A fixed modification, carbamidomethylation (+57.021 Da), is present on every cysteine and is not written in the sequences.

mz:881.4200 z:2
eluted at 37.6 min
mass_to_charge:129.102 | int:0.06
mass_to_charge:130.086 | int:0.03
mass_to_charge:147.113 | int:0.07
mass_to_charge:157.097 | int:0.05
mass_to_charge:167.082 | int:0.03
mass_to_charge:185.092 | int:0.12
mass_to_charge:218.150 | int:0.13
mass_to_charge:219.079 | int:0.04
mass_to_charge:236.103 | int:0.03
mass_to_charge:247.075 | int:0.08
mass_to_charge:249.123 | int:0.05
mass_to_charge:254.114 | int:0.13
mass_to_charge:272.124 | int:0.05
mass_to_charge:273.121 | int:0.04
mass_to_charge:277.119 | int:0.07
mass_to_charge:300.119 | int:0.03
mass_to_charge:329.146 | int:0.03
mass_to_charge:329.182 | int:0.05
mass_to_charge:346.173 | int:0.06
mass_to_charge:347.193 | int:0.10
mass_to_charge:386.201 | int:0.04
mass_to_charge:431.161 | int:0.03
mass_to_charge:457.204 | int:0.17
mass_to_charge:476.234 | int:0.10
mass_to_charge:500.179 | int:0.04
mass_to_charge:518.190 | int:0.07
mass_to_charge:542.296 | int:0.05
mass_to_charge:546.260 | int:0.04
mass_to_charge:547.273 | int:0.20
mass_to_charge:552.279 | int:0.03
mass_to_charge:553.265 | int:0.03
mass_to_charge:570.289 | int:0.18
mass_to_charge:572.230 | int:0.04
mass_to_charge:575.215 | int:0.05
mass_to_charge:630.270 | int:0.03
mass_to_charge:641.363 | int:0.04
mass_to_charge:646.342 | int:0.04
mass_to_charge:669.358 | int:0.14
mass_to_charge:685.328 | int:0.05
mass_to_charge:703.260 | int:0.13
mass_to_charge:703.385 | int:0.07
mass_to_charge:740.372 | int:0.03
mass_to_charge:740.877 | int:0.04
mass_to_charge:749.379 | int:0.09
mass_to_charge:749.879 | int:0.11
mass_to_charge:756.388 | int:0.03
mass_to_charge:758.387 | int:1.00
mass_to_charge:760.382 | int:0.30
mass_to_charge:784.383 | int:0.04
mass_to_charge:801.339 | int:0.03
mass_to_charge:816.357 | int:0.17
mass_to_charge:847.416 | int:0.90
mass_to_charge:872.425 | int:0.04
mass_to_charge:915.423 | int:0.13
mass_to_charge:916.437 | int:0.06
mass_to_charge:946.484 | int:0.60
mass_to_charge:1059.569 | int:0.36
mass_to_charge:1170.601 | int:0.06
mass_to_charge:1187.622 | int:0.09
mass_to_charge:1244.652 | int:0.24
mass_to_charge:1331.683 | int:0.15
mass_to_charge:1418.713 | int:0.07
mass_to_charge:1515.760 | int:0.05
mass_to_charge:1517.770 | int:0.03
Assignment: MDPSSGQLVSGGVAEEAK [0.99]
Elemental formula: C72H120N20O29S
Bond coverage: 15 of 17
Neutral mass: 1760.825 Da
Annotation: 129.102 y1-H2O; 130.086 y1-NH3; 147.113 y1; 157.097 int. GV; 167.082 int. PS-H2O; 185.092 int. PS; 218.150 y2; 219.079 a2; 247.075 b2; 254.114 int. PSS-H2O; 272.124 int. PSS; 273.121 int. SGQ; 300.119 int. DPS; 329.146 int. PSSG; 329.182 y3-H2O; 347.193 y3; 386.201 int. SGQL; 431.161 b4; 457.204 int. PSSGQ; 476.234 y4; 500.179 b5-H2O; 518.190 b5; 547.273 y5; 570.289 int. PSSGQL; 575.215 b6; 646.342 y6; 749.379 y16-H2O²⁺; 749.879 y16-NH3²⁺; 758.387 y16²⁺; 760.382 y8; 816.357 b8; 847.416 y9; 872.425 parent-H2O²⁺; 915.423 b9; 946.484 y10; 1059.569 y11; 1170.601 y12-NH3; 1187.622 y12; 1244.652 y13; 1331.683 y14; 1418.713 y15; 1515.760 y16

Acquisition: Species: Homo sapiens. Frag. method: HCD.